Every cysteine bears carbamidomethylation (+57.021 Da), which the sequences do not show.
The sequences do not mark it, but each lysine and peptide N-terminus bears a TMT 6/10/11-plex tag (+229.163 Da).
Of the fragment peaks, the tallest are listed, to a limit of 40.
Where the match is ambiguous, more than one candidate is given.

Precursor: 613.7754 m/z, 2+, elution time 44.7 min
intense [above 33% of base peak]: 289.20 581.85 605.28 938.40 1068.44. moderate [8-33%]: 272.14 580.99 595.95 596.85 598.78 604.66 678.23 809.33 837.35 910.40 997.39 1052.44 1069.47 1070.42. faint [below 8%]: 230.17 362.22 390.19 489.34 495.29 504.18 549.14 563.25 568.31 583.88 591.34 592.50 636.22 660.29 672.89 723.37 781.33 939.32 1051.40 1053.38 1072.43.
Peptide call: CNSSMENR (0.99)
PTMs: only the fixed ones
Chemical formula: C43[13C]4H80N15[15N]O18S2
Mass error: -1.6 ppm
Matched intensity: 53%
Peptide ends: one end was not made by the enzyme
Stretches of unproven order: none
Peak labels: y2-NH3 (272.14), y2 (289.20), a1 (362.22), b1 (390.19), b2 (504.18), y4 (549.14), a3 (563.25), b3 (591.34), precursor-H2O++ (604.66), y5 (636.22), b4-H2O (660.29), b4 (678.23), y6 (723.37), a5 (781.33), b5 (809.33), y7 (837.35), a6 (910.40), b6 (938.40), b6 13C (939.32), b7 (1052.44), b7 13C (1053.38)

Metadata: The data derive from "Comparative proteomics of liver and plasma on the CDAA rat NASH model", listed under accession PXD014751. Organism(s): Rattus norvegicus. Conditions of this sample: strain: Han Wistar (RjHan:WI); time: 12 weeks on diet; diet: CDAA and CSAA animals mixed in one TMT plex. Enzyme used for proteolysis: trypsin. Data were collected with CID fragmentation on Orbitrap Fusion Lumos. Fragment m/z values are accurate only to about 0.5.